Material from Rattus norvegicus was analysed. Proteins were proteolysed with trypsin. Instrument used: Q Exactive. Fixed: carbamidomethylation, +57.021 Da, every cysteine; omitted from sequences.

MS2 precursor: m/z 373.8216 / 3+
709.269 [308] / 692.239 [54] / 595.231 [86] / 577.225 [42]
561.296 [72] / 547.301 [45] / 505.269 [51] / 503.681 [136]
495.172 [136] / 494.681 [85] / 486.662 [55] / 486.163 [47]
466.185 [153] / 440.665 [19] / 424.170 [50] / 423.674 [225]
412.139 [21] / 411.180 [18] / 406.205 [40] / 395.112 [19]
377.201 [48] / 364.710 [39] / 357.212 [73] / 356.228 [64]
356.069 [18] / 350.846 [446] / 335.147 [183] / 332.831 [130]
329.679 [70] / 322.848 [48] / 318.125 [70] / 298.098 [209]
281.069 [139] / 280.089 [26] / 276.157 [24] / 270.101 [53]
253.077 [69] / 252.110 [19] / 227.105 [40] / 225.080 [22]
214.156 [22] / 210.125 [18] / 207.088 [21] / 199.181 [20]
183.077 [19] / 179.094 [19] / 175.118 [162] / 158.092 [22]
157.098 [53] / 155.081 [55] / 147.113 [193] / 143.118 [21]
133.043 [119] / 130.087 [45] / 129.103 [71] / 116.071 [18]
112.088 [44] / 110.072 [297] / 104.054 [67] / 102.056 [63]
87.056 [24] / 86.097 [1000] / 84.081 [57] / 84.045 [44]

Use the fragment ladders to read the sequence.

For the precursor at m/z 373.8216 in charge state 3+, the neutral mass is 1118.443 Da.

For the y series, read from the C-terminus and start from water plus a proton (19.018):
y1 175.118: +156.100 = R
y2 335.147: +160.029 = C(+57.02)
y3 466.185: +131.038 = M
y4 595.231: +129.046 = E
y5 709.269: +114.038 = N
Taking the last y ion from MH+ leaves 410.18 = a gap (residues unknown)

These singly charged ions give only part of the sequence: {410.18}NEMCR.

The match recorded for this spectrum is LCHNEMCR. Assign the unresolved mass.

410.18 = LC[Carbamidomethyl]H (calculated 410.174)
Whole peptide: calculated 1118.442 Da, measured 1118.443.

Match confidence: 0.99
Fragment annotation: 175.118: y1; 335.147: y2; 466.185: y3; 595.231: y4; 709.269: y5; 423.674: y6²⁺; 503.681: y7²⁺; 411.180: b3; 158.092: y1-NH3; 318.125: y2-NH3; 225.080: y3-NH3²⁺; 577.225: y4-H2O; 692.239: y5-NH3; 494.681: y7-H2O²⁺; 495.172: y7-NH3²⁺; 270.101: CH-CO internal; 298.098: CH internal; 412.139: CHN internal; 86.097: immonium L/I; 87.056: immonium N; 102.056: immonium E; 104.054: immonium M; 110.072: immonium H; 112.088: immonium R-NH3; 133.043: immonium C(cam)